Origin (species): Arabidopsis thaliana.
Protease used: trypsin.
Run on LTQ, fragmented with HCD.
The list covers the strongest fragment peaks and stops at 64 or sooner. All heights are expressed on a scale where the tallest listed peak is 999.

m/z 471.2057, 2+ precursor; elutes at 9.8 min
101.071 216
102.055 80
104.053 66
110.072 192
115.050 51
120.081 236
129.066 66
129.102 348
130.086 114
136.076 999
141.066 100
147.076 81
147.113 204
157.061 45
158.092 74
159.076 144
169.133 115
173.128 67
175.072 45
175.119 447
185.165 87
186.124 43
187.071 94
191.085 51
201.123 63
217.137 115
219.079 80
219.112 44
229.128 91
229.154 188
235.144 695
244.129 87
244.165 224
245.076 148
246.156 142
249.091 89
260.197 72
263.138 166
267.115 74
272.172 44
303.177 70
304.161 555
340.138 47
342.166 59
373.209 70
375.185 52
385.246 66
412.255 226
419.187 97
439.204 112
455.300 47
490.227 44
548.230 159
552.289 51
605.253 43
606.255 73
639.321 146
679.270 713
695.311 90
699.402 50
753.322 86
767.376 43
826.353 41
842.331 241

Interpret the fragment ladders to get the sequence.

The neutral mass of the precursor (m/z 471.2057, 2+) is 940.397 Da.

y ions in order from the C-terminus, measured from water plus a proton (19.018):
y1 175.119: +156.101 = R
y2 304.161: +129.042 = E
y3 419.187: +115.026 = D
y4 548.230: +129.043 = E
y5 679.270: +131.040 = M
y6 842.331: +163.061 = Y
Spacing between the final y ion and MH+: 99.07 = V

We match the spectrum to VYMEDER, calculated mass 940.396 Da.

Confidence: 99%
Assignments: y1 +R 175.119, y2 +E 304.161, y3 +D 419.187, y4 +E 548.230, y5 +M 679.270, y5^2 340.138, y6 +Y 842.331, b2 +VY 263.138, y1-NH3 158.092, a2 235.144, ED internal 245.076, Imm-E 102.055, Imm-M 104.053, Imm-Y 136.076